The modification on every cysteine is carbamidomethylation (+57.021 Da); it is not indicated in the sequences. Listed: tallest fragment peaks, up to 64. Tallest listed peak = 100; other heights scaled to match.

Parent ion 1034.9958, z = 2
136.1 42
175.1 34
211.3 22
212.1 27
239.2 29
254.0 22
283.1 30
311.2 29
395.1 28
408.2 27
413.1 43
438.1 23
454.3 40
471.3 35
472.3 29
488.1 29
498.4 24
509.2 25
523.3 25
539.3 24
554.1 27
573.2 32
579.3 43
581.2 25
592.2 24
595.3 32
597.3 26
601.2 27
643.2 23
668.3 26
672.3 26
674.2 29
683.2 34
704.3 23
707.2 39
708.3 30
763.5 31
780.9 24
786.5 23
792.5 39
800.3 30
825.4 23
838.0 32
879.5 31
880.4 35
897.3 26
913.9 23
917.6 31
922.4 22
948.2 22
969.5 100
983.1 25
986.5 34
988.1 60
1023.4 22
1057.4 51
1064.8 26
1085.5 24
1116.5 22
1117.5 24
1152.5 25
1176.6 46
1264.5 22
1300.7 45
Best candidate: AGASYYGVSDLEALATDTHK
Est. probability: 60%
Close rivals: other [40%]
Precursor neutral mass: 2067.977 Da
Explained peaks: y5 (601.2) | y6 (672.3) | y12 (1300.7) | b6-18 (595.3) | immonium Y (136.1)

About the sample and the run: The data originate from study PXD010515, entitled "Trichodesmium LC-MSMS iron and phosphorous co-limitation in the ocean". The sample material stems from Trichodesmium erythraeum IMS101. Experimental condition: strain: IMS101. The proteins were cleaved with trypsin. Run on Orbitrap Fusion. Fragment m/z values are accurate only to about 0.5.